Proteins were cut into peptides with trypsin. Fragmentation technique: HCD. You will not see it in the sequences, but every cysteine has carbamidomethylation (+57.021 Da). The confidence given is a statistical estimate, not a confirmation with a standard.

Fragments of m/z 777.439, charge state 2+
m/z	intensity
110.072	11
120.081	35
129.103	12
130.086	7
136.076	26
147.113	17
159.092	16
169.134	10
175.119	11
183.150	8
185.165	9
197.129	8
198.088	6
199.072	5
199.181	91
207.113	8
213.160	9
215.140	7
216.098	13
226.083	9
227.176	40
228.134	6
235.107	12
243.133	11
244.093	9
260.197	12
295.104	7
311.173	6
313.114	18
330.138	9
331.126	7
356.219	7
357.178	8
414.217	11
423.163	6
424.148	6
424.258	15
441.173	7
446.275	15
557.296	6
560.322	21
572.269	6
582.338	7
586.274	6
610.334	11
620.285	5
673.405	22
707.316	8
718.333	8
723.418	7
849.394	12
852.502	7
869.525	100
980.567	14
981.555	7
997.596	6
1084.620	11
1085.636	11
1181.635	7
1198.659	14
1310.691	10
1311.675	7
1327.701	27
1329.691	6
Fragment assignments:
147.113,y1 +K
260.197,y2 +L
446.275,y3 +W
560.322,y4 +N
673.405,y5 +L
869.525,y7 +PV
1084.620,y9 +SQ
1198.659,y10 +N
1327.701,y11 +E
227.176,b2 +II
356.219,b3 +E
557.296,b5 +NS
129.103,y1-H2O
130.086,y1-NH3
852.502,y7-NH3
980.567,y8-NH3
1181.635,y10-NH3
199.181,a2
169.134,int PV-CO
185.165,int VL-CO
197.129,int PV
198.088,int SQ-H2O
213.160,int VL
215.140,int IE-CO
216.098,int SQ
226.083,int EN-H2O
228.134,int LN
243.133,int IE
244.093,int EN
313.114,int ENS-H2O
330.138,int NSQ
331.126,int ENS
357.178,int IEN
414.217,int LNW
424.258,int PVLN
610.334,int PVLNW
723.418,int PVLNWL
159.092,W immonium
Call: IIENSQPVLNWLK
Match probability: 0.99
Alternatives: -
PTMs: none | Chemical formula: C72H116N18O20 | Explained intensity: 72% | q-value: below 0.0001 | Measured neutral mass: 1552.863 Da